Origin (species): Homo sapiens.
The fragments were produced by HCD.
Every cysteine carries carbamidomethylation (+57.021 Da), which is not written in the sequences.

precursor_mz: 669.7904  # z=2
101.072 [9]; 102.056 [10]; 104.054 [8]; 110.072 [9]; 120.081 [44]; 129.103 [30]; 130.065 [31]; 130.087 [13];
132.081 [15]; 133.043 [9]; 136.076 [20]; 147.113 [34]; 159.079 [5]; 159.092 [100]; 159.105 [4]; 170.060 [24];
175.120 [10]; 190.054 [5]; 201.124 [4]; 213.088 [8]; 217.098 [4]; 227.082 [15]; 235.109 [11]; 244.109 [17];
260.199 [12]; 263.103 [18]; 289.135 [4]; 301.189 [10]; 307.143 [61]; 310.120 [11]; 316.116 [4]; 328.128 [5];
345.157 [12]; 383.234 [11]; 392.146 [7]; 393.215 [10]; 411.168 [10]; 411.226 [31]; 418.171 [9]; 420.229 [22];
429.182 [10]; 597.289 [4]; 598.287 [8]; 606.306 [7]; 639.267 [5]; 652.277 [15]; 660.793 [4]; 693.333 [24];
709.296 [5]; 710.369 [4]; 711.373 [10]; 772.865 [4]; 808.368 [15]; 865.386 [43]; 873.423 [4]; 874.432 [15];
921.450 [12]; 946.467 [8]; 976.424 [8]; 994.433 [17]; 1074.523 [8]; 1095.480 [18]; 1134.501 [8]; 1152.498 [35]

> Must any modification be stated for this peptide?
No, there is none to report.

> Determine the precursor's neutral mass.
In daltons, 1337.566, from (m/z − 1.00728) × 2.

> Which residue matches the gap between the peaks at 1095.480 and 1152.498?
gap=57.018; residue=glycine (G); residue mass=57.021

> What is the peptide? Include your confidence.
#1 WGTEGDSWICK (confident)

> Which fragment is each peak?
  102.06 immonium E
  129.10 y1-H2O
  130.09 y1-NH3
  133.04 immonium C(cam)
  147.11 y1
  159.09 immonium W
  244.11 b2
  289.14 y2-H2O
  307.14 y2
  345.16 b3
  420.23 y3
  606.31 y4
  660.79 parent-H2O^2
  693.33 y5
  808.37 y6
  865.39 y7
  976.42 y8-H2O
  994.43 y8
  1095.48 y9
  1134.50 y10-H2O
  1152.50 y10